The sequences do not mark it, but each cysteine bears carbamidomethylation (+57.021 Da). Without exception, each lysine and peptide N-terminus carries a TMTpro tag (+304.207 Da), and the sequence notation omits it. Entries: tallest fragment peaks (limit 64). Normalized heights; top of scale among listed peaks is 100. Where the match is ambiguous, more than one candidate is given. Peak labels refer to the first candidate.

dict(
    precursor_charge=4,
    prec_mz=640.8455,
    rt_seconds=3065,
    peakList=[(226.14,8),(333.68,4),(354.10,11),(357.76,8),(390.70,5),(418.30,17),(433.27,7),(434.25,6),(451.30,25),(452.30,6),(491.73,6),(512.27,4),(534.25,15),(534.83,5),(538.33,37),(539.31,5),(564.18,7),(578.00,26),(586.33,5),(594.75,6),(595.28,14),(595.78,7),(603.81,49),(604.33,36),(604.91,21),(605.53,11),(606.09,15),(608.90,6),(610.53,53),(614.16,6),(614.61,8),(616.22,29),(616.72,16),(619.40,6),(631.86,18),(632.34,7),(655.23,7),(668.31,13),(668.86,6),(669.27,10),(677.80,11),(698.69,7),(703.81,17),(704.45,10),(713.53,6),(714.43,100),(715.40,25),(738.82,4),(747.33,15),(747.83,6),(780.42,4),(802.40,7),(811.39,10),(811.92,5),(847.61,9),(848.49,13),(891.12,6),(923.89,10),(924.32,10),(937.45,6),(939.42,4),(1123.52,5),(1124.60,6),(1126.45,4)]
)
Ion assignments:
| m/z | ion |
|---|---|
| 714.43 | b4 |
| 603.81 | y8++ |
| 538.33 | y2 |
| 578.00 | b8++ |
| 451.30 | y1 |
| 715.40 | b4 13C |
| 703.81 | y10++ |
| 418.30 | b1 |
| 534.25 | b7++ |
| 747.33 | y11++ |
| 668.31 | y9++ |
| 677.80 | b10++ |
| 923.89 | y14++ |
| 811.39 | b5 or y12++ |
| 847.61 | b13++ |
| 226.14 | y1++ |
| 433.27 | y1-H2O |
| 802.40 | y12-H2O++ |
| 891.12 | b14++ |
| 452.30 | y1 13C |
| 586.33 | b3 |
| 539.31 | y2 13C |
| 390.70 | y4++ |
| 780.42 | y4 |
| 333.68 | y3++ |
Suggested sequence: LPAQPQQSAEPNQSNQSK
Confidence in the match: 0.99
Competing matches: n/a
Modified residues: only the fixed ones; Molecular formula: C96[13C]14H180N28[15N]4O37; Calculated mass: 2559.3538 Da; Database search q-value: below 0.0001; Protein match: NADH-quinone oxidoreductase subunit I (nuoI, A0A291QE48); Position in protein: 16-33; Precursor neutral mass: 2559.353 Da

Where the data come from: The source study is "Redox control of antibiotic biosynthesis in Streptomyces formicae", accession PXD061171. Organism of origin: Streptomyces formicae. Conditions of this sample: material: whole-cell biomass; medium: SFM agar; time: 5 days growth. The digestion used trypsin. Precursors were fragmented using CID; instrument: Orbitrap Eclipse. Fragment m/z values are accurate only to about 0.5.